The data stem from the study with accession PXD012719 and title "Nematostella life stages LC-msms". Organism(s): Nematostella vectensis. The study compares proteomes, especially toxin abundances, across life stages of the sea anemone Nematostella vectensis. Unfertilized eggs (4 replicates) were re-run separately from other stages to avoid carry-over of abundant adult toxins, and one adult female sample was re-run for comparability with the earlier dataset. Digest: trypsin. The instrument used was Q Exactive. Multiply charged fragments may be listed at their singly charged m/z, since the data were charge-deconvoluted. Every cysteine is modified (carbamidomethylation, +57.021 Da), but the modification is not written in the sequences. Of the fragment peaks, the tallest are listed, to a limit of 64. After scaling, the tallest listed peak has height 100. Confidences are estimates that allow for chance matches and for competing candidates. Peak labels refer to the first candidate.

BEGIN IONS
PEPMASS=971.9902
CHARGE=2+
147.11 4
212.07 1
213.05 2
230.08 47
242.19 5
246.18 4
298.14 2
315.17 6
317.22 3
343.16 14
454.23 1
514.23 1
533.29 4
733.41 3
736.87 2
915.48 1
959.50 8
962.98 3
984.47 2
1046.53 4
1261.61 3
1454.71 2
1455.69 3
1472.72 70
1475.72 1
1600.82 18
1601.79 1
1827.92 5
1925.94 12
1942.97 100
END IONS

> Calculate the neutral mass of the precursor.
The calculation (m/z − 1.00728) × 2 returns 1941.966 Da.

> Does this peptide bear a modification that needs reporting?
No modifications to list.

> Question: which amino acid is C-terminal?
K = lysine.

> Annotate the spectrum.
147.11: y1, 246.18: y2, 317.22: y3, 533.29: y5, 733.41: y7, 959.50: y9, 1046.53: y10, 1261.61: y12, 1472.72: y14, 736.87: y14++, 1600.82: y15, 1827.92: y17, 230.08: b2, 343.16: b3, 984.47: b9, 1454.71: y14-H2O, 1455.69: y14-NH3, 212.07: b2-H2O, 213.05: b2-NH3, 454.23: b4-NH3, 315.17: a3, 962.98: p-H2O++, 1942.97: p, 242.19: internal IK, 514.23: internal PNSQS

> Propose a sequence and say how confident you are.
DNIKPNSQSPESLSEAVK (confident)